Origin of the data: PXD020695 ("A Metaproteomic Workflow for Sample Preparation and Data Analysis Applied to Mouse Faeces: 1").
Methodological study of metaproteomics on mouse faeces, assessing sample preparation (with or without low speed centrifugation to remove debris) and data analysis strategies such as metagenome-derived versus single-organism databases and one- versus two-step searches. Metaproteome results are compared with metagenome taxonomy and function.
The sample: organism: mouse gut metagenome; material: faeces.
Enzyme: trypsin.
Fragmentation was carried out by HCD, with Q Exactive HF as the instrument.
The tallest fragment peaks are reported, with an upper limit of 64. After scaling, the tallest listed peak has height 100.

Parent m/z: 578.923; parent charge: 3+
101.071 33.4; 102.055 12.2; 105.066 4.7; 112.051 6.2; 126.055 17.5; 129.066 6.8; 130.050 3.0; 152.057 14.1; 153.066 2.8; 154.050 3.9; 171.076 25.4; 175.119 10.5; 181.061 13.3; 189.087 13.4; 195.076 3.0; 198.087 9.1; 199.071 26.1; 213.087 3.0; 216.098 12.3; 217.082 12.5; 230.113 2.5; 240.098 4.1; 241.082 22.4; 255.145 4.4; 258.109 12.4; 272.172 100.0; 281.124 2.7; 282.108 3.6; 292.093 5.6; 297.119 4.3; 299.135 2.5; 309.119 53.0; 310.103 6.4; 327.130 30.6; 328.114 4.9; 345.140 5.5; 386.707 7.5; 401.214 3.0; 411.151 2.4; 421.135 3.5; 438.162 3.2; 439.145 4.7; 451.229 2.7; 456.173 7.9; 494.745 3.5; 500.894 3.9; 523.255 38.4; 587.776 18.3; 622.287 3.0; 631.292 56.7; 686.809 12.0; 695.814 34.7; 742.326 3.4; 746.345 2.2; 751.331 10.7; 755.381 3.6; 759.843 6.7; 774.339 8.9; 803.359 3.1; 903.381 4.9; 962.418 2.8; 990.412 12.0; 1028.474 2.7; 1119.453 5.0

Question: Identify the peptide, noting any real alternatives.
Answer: ESQESEGSESQREPR
Confidence: 0.99

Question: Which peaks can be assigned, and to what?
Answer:
101.071: Q immonium
102.055: a1
175.119: y1
189.087: a2
198.087: int(SQ-H2O)
199.071: b2-H2O
216.098: int(SQ)
217.082: b2
230.113: int(QE-CO)
240.098: int(QE-H2O)
255.145: y2-NH3
258.109: int(QE)
272.172: y2
327.130: b3-H2O
328.114: b3-NH3
345.140: b3
386.707: y6++
401.214: y3
451.229: y7++
456.173: b4-H2O
494.745: y8++
523.255: y9++
587.776: y10++
622.287: y11-H2O++
631.292: y11++
686.809: y12-H2O++
695.814: y12++
751.331: y13-NH3++
755.381: y6-NH3
759.843: y13++
803.359: y14++
1028.474: y9-NH3

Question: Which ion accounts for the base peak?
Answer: That peak, m/z 272.172, is y2: the last 2 residues (PR), charge 1+.